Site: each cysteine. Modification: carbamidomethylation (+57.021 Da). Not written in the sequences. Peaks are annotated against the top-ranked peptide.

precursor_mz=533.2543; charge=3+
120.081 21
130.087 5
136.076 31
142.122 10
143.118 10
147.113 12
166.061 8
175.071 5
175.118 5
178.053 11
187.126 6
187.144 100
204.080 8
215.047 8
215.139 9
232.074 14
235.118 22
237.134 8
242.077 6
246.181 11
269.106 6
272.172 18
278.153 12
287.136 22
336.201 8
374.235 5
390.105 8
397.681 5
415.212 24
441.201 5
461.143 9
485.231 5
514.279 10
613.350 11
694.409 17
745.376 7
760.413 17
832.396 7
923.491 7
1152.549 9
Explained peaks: 120.08 F immonium, 130.09 y1-NH3, 136.08 Y immonium, 147.11 y1, 187.14 a2, 204.08 AC-CO internal, 215.14 b2, 232.07 AC internal, 237.13 VH internal, 269.11 HM internal, 278.15 y2, 336.20 VVH internal, 390.11 CND internal, 415.21 y3, 461.14 ACND internal, 514.28 y4, 613.35 y5, 760.41 y6, 1152.55 y9
Peptide candidates:
1. TIACNDYFVVHMK [secure]
Elemental formula: C71H108N18O20S2; Precursor error: -1.1 ppm; Cleavages seen: 8 of 12; Protein: Protein S100-A10 (S100A10, P60903); Location: 80-92; Species: Homo sapiens; Termini: one end was not made by the enzyme

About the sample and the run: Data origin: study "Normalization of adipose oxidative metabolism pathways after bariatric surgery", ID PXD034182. The sample was sourced from Homo sapiens. Digestion of the proteins employed trypsin. Instrument and fragmentation method: Q Exactive HF, HCD.